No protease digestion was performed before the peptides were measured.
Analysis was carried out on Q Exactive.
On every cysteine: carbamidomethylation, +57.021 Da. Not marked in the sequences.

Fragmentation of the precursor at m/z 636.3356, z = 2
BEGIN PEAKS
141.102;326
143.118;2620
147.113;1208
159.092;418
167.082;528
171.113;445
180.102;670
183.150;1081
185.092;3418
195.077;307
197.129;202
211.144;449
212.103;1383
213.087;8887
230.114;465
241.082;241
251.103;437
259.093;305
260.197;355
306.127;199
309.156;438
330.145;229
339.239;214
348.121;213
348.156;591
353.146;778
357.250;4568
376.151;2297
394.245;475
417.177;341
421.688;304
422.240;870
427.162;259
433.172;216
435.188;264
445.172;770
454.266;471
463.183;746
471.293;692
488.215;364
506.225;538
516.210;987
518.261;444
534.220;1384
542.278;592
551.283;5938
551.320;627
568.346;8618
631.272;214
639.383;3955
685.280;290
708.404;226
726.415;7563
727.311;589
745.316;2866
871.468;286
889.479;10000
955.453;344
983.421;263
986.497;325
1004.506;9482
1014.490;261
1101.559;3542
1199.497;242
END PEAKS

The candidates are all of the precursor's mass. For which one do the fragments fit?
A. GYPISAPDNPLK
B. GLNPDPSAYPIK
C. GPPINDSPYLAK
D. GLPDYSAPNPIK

D, namely GLPDYSAPNPIK.

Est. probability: 99%
Assignments: [(147.113, "y1 +K"), (260.197, "y2 +I"), (357.250, "y3 +P"), (471.293, "y4 +N"), (568.346, "y5 +P"), (639.383, "y6 +A"), (726.415, "y7 +S"), (889.479, "y8 +Y"), (1004.506, "y9 +D"), (1101.559, "y10 +P"), (551.283, "y10++"), (171.113, "b2 +GL"), (339.239, "y3-H2O"), (454.266, "y4-NH3"), (551.320, "y5-NH3"), (708.404, "y7-H2O"), (871.468, "y8-H2O"), (986.497, "y9-H2O"), (542.278, "y10-H2O++"), (143.118, "a2"), (183.150, "internal LP-CO"), (185.092, "internal PD-CO"), (211.144, "internal LP"), (212.103, "internal PN"), (213.087, "internal PD"), (251.103, "internal YS"), (309.156, "internal PNP"), (376.151, "internal PDY"), (422.240, "internal PNPI"), (463.183, "internal PDYS"), (534.220, "internal PDYSA"), (631.272, "internal PDYSAP")]